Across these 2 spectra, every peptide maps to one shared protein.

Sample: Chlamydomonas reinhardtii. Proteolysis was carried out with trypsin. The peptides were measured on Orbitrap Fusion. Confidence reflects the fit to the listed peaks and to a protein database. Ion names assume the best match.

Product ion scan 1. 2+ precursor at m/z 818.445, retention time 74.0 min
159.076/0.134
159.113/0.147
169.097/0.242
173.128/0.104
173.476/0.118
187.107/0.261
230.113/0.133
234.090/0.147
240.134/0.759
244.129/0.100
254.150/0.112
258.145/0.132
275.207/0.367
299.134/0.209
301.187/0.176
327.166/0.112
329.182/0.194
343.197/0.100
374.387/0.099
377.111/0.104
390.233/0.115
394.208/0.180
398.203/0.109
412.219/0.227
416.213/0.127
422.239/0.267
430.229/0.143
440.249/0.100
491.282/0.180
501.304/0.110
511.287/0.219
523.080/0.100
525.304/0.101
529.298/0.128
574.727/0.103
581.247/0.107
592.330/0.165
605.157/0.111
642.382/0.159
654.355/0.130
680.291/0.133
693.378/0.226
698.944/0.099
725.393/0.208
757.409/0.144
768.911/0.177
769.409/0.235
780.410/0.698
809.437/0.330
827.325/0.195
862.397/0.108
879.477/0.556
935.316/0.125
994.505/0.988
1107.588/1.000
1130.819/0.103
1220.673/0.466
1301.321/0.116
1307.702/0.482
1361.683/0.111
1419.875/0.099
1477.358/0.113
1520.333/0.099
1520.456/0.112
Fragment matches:
SA internal 159.076
a2 159.113
b2-H2O 169.097
b2 187.107
SAA internal 230.113
b3-H2O 240.134
DK internal 244.129
b3 258.145
y2 275.207
a4 301.187
b4 329.182
AASL internal 343.197
y3 390.233
b5-H2O 398.203
b5 416.213
y4 491.282
a6 501.304
b6-H2O 511.287
b6 529.298
y5 592.330
b7 642.382
y12²⁺ 654.355
y6 693.378
y14²⁺ 725.393
b8 757.409
y15²⁺ 768.911
y15²⁺ isotope 769.409
y7 780.410
parent-H2O²⁺ 809.437
y8 879.477
y9 994.505
y10 1107.588
y11 1220.673
y12 1307.702
b14 1361.683
Putative peptide: VSAASLLDVSTTTDKK, firm, 99%

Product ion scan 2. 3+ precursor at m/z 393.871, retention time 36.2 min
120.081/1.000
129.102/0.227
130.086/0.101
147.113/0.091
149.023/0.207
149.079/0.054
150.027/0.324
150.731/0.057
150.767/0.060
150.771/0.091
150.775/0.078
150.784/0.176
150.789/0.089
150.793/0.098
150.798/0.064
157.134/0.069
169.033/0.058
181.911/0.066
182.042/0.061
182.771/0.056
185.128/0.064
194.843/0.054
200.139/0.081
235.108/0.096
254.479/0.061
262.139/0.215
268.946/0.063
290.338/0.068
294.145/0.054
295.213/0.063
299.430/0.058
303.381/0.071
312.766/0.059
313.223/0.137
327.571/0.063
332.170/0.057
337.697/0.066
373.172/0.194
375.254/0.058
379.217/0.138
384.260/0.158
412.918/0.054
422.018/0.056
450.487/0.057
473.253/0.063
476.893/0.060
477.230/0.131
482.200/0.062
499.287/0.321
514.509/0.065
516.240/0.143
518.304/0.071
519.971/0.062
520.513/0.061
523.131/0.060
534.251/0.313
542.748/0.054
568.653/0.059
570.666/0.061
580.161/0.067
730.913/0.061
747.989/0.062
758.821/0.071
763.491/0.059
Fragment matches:
imm F 120.081
y1-H2O 129.102
y1-NH3 130.086
y1 147.113
AI-CO internal 157.134
AI internal 185.128
b2 200.139
y2 262.139
b3-H2O 295.213
b3 313.223
y3-NH3 373.172
b4 384.260
y4 477.230
b5 499.287
y5-H2O 516.240
y5 534.251
Putative peptide: KAIADFGSQDK, firm, 99%

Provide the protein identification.
Oxygen-evolving enhancer protein 2, chloroplastic (PSBP, P11471).

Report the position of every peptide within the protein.
KAIADFGSQDK (126-136), VSAASLLDVSTTTDKK (165-180).

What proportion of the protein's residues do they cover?
27 of 245 residues, which is 11%.